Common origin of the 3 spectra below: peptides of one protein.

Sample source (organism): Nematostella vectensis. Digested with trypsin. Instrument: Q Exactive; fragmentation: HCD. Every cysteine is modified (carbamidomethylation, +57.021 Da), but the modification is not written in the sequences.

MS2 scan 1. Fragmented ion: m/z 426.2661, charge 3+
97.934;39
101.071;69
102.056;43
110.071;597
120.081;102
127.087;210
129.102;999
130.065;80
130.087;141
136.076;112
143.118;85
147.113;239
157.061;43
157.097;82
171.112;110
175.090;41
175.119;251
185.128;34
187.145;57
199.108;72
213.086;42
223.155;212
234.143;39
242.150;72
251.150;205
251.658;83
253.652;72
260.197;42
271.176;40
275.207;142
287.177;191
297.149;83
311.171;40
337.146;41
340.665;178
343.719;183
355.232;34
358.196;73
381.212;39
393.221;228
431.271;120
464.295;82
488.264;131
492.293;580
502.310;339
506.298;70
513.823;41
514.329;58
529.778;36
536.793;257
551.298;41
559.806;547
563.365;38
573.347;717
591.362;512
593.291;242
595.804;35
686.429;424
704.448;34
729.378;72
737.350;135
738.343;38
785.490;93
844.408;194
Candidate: HIAAVVLAAQKR [near certain, 99%]
Explained peaks: imm. Q at 101.071 | imm. H at 110.071 | internal AV-CO at 143.118 | internal AV at 171.112 | y1 at 175.119 | internal IA at 185.128 | a2 at 223.155 | internal AAV at 242.150 | b2 at 251.150 | y4^2 at 251.658 | y5^2 at 287.177 | y6^2 at 343.719 | internal IAAV at 355.232 | b4 at 393.221 | y3 at 431.271 | a5 at 464.295 | b5 at 492.293 | y4 at 502.310 | y10^2 at 513.823 | a6 at 563.365 | y5 at 573.347 | b6 at 591.362 | y6 at 686.429 | b7 at 704.448 | y7 at 785.490

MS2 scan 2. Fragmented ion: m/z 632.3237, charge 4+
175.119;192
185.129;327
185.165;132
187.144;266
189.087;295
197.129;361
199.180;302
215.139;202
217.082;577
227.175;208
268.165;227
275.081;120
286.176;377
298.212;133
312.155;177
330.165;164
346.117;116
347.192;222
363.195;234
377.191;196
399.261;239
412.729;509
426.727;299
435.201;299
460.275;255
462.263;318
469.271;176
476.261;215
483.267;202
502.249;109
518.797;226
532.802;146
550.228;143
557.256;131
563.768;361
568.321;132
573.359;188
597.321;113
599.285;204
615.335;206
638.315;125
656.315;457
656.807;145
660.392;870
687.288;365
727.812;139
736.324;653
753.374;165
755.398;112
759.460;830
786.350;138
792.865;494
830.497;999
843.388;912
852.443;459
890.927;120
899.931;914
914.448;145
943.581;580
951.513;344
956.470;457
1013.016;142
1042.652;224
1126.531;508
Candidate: TDLTALILTLCNAPDKVHDMER [near certain, 99%]
Explained peaks: y1 at 175.119 | internal AL at 185.129 | internal LT-CO at 187.144 | a2 at 189.087 | internal LT-H2O at 197.129 | internal LI-CO at 199.180 | internal LT at 215.139 | b2 at 217.082 | internal LI at 227.175 | internal LTA-H2O at 268.165 | internal CN at 275.081 | internal LTA at 286.176 | internal ALI at 298.212 | b3-H2O at 312.155 | b3 at 330.165 | internal CNA at 346.117 | internal LTAL at 399.261 | y3 at 435.201 | b5 at 502.249 | y4 at 550.228 | y9^2 at 563.768 | b6-H2O at 597.321 | y10^2 at 599.285 | b6 at 615.335 | y11^2 at 656.315 | y5 at 687.288 | y12-NH3^2 at 727.812 | y12^2 at 736.324 | y6 at 786.350 | y13^2 at 792.865 | y14^2 at 843.388 | y15-H2O^2 at 890.927 | y15^2 at 899.931 | y7 at 914.448 | y16^2 at 956.470 | y17^2 at 1013.016 | y9 at 1126.531

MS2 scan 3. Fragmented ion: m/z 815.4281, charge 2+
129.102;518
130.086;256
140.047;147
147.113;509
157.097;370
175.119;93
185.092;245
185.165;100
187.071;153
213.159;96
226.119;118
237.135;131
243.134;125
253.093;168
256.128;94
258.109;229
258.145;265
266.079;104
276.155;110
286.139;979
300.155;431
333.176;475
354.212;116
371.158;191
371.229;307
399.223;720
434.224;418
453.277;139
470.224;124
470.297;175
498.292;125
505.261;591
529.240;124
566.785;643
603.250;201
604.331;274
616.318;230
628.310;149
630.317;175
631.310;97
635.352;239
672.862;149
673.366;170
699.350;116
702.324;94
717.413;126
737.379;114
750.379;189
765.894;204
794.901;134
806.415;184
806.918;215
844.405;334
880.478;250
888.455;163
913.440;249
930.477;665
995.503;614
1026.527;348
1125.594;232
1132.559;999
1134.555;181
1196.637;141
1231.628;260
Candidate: VGELVHDYLVATGEK [near certain, 99%]
Explained peaks: a2 at 129.102 | y1-NH3 at 130.086 | y1 at 147.113 | b2 at 157.097 | internal LV-CO at 185.165 | internal GE at 187.071 | internal LV at 213.159 | internal VH at 237.135 | internal EL at 243.134 | internal HD at 253.093 | a3 at 258.145 | y2 at 276.155 | b3 at 286.139 | internal GEL at 300.155 | y3 at 333.176 | a4 at 371.229 | b4 at 399.223 | y4 at 434.224 | a5 at 470.297 | b5 at 498.292 | y5 at 505.261 | internal HDYL at 529.240 | y10^2 at 566.785 | y6 at 604.331 | y11^2 at 616.318 | b6 at 635.352 | y12^2 at 672.862 | y12^2 M+1 at 673.366 | y7 at 717.413 | y13^2 at 737.379 | b7 at 750.379 | y14^2 at 765.894 | precursor-H2O^2 at 806.415 | precursor-NH3^2 at 806.918 | y8 at 880.478 | b8 at 913.440 | y9 at 995.503 | b9 at 1026.527 | b10 at 1125.594 | y10 at 1132.559 | b11 at 1196.637 | y11 at 1231.628

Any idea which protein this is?
RING-type E3 ubiquitin transferase (NEMVEDRAFT_v1g244505, A7SDG7).

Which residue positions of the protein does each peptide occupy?
TDLTALILTLCNAPDKVHDMER (254-275), HIAAVVLAAQKR (276-287), VGELVHDYLVATGEK (330-344).

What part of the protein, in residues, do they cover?
Together they cover 49 out of 752 residues (7%).